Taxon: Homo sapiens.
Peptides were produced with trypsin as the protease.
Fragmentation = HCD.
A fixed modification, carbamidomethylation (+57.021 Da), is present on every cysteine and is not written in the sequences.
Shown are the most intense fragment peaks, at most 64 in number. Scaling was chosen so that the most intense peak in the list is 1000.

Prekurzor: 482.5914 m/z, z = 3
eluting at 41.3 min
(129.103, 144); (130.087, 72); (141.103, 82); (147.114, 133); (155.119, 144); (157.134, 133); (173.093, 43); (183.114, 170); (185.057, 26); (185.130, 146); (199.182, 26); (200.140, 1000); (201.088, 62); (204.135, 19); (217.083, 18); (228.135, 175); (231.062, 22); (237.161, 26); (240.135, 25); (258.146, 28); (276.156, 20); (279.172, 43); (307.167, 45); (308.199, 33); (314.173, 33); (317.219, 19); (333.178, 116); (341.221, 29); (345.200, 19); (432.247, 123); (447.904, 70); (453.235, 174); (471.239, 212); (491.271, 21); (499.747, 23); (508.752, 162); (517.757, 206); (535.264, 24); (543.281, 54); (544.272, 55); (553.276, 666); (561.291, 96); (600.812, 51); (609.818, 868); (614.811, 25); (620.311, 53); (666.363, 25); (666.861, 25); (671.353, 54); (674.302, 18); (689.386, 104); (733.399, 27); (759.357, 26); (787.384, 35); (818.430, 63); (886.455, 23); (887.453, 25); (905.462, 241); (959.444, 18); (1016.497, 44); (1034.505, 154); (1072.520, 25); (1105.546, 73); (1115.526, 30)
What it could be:
* NILAESQ(deam)KEVGEK 99%
PTMs: deamidation on Q7 | Monoisotopic mass: 1444.7409 Da | Precursor mass error: +7.9 ppm | Explained intensity: 80% | Protein match: Myosin light chain kinase 2, skeletal/cardiac muscle (MYLK2, Q9H1R3) | Location: 198-210 | Measured neutral mass: 1444.752 Da
Peak labels: {"y1-H2O": 129.103, "y1-NH3": 130.087, "y1": 147.114, "internal-LA-CO": 157.134, "internal-AE-CO": 173.093, "internal-LA": 185.130, "a2": 200.140, "internal-AE": 201.088, "internal-ES": 217.083, "b2": 228.135, "y2-H2O": 258.146, "y2": 276.156, "internal-LAE": 314.173, "y3": 333.178, "b3": 341.221, "y6²⁺": 345.200, "y4": 432.247, "y8²⁺": 453.235, "y9-H2O²⁺": 508.752, "y9²⁺": 517.757, "y5-H2O": 543.281, "y10-H2O²⁺": 544.272, "y10²⁺": 553.276, "y5": 561.291, "y11-H2O²⁺": 600.812, "y11²⁺": 609.818, "y12²⁺": 666.363, "y12²⁺ M+1": 666.861, "y6": 689.386, "y7": 818.430, "y8-H2O": 887.453, "y8": 905.462, "y9-H2O": 1016.497, "y9": 1034.505, "y10": 1105.546}